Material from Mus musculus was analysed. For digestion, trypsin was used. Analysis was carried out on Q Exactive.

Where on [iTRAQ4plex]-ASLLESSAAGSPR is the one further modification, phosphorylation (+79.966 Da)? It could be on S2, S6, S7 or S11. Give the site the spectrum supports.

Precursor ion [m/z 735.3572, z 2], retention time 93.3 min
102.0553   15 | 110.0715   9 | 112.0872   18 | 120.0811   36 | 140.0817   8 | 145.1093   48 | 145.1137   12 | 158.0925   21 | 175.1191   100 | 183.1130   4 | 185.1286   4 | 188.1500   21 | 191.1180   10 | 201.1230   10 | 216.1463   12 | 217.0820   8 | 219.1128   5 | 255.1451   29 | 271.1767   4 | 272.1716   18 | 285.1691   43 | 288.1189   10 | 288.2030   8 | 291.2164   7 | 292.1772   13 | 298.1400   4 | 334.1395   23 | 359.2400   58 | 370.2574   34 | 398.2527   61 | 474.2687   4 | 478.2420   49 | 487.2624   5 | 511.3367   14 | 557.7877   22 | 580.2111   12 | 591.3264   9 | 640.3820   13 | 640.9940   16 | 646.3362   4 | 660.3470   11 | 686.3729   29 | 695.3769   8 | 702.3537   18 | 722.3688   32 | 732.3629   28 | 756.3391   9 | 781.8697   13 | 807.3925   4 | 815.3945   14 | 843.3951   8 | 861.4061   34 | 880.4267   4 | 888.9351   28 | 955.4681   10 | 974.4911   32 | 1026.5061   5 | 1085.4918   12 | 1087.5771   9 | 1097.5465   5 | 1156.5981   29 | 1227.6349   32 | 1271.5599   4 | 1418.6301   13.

Placement on S2 fits y8 at 732.3629, y9 at 861.4061 and y10 at 974.4911; placement on S6 does not. Ion(s) y8 at 732.3629, y9 at 861.4061 and y10 at 974.4911: match for S2, no match for S7. Modification at S2 explains y8 at 732.3629, y9 at 861.4061 and y10 at 974.4911; modification at S11 does not. The modification resides on S2; written in full, [iTRAQ4plex]-AS[Phospho]LLESSAAGSPR.

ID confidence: 99%
Peak assignments: 102.0553 is immonium E | 112.0872 is immonium R-17 | 145.1093 is intact tag | 158.0925 is y1-17 | 175.1191 is y1 | 188.1500 is a1 | 216.1463 is b1 | 217.0820 is internal ES | 255.1451 is y2-17 | 272.1716 is y2 | 285.1691 is b2-98 | 398.2527 is b3-98 | 487.2624 is y5 | 511.3367 is b4-98 | 640.3820 is b5-98 | 686.3729 is parent-98(2+) | 732.3629 is y8 | 843.3951 is y9-18 | 861.4061 is y9 | 974.4911 is y10 | 1087.5771 is y11 | 1156.5981 is y12-98